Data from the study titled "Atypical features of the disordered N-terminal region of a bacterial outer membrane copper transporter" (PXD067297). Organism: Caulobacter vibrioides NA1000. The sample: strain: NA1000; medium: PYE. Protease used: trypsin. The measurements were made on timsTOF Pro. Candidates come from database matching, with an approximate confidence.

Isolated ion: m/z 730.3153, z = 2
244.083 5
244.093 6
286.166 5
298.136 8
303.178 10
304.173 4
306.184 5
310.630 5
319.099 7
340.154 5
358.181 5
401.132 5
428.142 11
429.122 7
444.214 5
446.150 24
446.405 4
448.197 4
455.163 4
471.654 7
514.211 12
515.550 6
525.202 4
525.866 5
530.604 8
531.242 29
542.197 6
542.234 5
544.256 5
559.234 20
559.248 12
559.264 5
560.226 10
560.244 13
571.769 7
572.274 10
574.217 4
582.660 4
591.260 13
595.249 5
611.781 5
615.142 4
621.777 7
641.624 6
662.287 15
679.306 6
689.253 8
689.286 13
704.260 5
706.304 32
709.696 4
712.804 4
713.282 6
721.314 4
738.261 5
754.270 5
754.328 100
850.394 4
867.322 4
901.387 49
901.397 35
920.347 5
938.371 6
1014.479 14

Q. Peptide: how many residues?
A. Residue count: 11.

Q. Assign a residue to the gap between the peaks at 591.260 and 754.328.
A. A residue mass of 163.063, that of tyrosine (Y), matches the observed gap of 163.068.

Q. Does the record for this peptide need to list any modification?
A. Yep: carbamidomethylation on C8.

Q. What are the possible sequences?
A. SDDQLFYC(cam)QQR, 99%

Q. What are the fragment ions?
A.
  303.178 y2 +QR
  591.260 y4 +C(cam)Q
  754.328 y5 +Y
  901.397 y6 +F
  1014.479 y7 +L
  571.769 y8^2 +Q
  446.150 b4
  559.234 b5 +L
  706.304 b6 +F
  428.142 b4-18
  429.122 b4-17
  531.242 a5
  721.314 precursor-18^2
  244.093 internal DQ

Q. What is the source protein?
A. ABC transporter-associated protein SufB (sufB, A0A0H3C9H3), residues 435 to 445.

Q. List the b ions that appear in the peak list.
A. b4, b5 and b6.

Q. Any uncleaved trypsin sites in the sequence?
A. Missed cleavages: none.